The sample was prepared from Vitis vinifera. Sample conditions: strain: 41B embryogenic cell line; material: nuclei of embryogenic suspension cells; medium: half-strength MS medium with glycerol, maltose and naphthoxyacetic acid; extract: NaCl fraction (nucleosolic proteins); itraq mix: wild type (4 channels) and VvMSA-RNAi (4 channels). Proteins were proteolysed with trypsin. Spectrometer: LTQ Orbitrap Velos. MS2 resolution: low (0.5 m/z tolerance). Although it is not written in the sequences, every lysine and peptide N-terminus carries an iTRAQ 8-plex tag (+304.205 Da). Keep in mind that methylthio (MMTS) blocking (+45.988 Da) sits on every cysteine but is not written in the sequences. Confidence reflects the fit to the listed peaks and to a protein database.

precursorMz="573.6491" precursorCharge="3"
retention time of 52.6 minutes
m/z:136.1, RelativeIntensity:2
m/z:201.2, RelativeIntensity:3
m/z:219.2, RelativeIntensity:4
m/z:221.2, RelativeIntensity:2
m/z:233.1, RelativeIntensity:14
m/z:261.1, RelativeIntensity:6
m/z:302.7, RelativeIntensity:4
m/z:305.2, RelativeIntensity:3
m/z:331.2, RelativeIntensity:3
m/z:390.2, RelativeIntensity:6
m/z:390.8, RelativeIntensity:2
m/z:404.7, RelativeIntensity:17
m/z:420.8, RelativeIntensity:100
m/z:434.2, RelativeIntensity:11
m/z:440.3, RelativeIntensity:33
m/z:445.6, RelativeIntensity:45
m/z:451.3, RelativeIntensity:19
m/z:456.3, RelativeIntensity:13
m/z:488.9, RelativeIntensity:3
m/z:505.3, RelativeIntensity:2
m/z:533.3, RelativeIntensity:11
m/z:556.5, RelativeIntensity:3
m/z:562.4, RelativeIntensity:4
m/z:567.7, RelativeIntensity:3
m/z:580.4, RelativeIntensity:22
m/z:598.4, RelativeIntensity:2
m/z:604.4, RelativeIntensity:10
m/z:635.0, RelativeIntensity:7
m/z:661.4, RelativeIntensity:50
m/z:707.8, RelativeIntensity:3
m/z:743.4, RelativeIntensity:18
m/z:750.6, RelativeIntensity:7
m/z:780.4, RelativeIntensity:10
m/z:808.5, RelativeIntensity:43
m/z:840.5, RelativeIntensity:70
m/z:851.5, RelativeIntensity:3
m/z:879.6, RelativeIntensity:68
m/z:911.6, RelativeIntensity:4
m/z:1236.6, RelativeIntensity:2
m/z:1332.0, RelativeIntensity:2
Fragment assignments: [(451.3, "y1+"), (580.4, "y2+"), (743.4, "y3+"), (840.5, "y4+"), (420.8, "y4++"), (911.6, "y5+"), (456.3, "y5++"), (434.2, "b1+"), (533.3, "b2+"), (604.4, "b3+"), (302.7, "b3++"), (661.4, "b4+"), (331.2, "b4++"), (808.5, "b5+"), (404.7, "b5++"), (879.6, "b6+"), (440.3, "b6++"), (488.9, "b7++"), (562.4, "y2-H2O+"), (505.3, "a2+"), (780.4, "a5+"), (567.7, "precursor-H2O+++"), (136.1, "imm(Y)")]
First choice: EVAGFAPYEK [good]
Elemental formula: C66[13C]14H123N17[15N]2O22 | Intensity explained: 82% | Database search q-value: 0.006 | Measured neutral mass: 1717.925 Da | Residues the ladder does not order: none